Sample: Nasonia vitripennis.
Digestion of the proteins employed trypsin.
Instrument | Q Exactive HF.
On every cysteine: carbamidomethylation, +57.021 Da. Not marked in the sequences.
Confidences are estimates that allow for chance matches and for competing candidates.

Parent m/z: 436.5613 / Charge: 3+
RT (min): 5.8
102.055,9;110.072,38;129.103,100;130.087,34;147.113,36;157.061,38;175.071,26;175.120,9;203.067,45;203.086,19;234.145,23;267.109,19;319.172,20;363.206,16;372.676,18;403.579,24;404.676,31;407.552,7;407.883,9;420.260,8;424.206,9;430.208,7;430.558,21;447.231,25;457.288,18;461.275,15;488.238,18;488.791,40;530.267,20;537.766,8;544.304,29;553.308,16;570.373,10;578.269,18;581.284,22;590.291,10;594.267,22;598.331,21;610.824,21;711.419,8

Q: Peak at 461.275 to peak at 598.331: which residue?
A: They sit 137.056 apart, and that matches histidine (H) (residue mass 137.059).

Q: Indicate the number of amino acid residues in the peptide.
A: The peptide has 11 residues.

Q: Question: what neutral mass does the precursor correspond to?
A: Neutral mass = 3 × (m/z − 1.00728) = 1306.662 Da.

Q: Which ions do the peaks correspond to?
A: 147.113 y1 +K, 234.145 y2 +S, 461.275 y4 +QV, 598.331 y5 +H, 711.419 y6 +I, 420.260 y7(2+) +K, 488.791 y8(2+) +H, 553.308 y9(2+) +E, 610.824 y10(2+) +D, 407.552 y10(3+), 203.067 b2 +SD, 424.206 b7(2+), 488.238 b8(2+) +Q, 537.766 b9(2+) +V, 581.284 b10(2+) +S, 129.103 y1-H2O, 130.087 y1-NH3, 544.304 y9-H2O(2+), 175.071 a2, 430.558 precursor-H2O(3+), 267.109 internal EH, 102.055 E immonium, 110.072 H immonium, 407.883 y10(3+) M+1

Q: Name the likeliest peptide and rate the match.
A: {"SDEHKIHQVSK": 0.99}